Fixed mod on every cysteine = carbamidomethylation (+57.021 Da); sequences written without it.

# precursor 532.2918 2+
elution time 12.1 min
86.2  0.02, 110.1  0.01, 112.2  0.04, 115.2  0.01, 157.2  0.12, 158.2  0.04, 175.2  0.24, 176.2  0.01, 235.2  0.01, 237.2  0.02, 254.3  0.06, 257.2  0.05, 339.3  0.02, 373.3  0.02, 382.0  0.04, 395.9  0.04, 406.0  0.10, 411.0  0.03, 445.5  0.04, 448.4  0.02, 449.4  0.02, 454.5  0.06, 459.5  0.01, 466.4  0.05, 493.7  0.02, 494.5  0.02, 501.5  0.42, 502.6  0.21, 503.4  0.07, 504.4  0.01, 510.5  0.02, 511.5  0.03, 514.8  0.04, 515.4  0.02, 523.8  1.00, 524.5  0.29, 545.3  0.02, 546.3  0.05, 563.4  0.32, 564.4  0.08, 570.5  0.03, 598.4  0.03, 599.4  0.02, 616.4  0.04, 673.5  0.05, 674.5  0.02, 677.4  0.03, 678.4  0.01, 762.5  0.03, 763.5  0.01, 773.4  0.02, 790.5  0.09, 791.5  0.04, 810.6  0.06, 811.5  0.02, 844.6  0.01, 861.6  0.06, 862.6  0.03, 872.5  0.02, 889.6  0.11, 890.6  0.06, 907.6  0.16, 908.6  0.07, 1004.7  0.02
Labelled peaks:
| m/z | ion |
|---|---|
| 175.2 | y1 |
| 501.5 | y5 |
| 616.4 | y6 |
| 673.5 | y7 |
| 810.6 | y8 |
| 406.0 | y8^2 |
| 907.6 | y9 |
| 454.5 | y9^2 |
| 254.3 | b2 |
| 448.4 | b4 |
| 563.4 | b5 |
| 677.4 | b7 |
| 790.5 | b8 |
| 889.6 | b9 |
| 157.2 | y1-H2O |
| 257.2 | y2-NH3 |
| 598.4 | y6-H2O |
| 237.2 | b2-NH3 |
| 373.3 | b3-H2O |
| 545.3 | b5-H2O |
| 546.3 | b5-NH3 |
| 762.5 | a8 |
| 861.6 | a9 |
| 523.8 | precursor-H2O^2 |
| 86.2 | imm. L/I |
| 110.1 | imm. H |
| 564.4 | b5 M+1 |
| 674.5 | y7 M+1 |
| 678.4 | b7 M+1 |
| 791.5 | b8 M+1 |
| 811.5 | y8 M+1 |
| 908.6 | y9 M+1 |
Leading candidate: RPHGN[Deamidated]GGIVR, probability 99%
Modified residues: deamidation on N5
Precursor error: +0.7 ppm
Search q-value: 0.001
Protein: Ribosomal protein RPL35A (RPL35A, A0A125YPQ7)
Protein positions: 78-87
Organism: Toxoplasma gondii
Residues whose order the peaks leave open: none

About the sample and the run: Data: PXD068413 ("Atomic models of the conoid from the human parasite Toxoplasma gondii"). Organism(s): Toxoplasma gondii. Proteins were proteolysed with trypsin. The mass spectrometer used for acquisition was Orbitrap Eclipse. Fragment masses are of low resolution, good to about 0.5 m/z.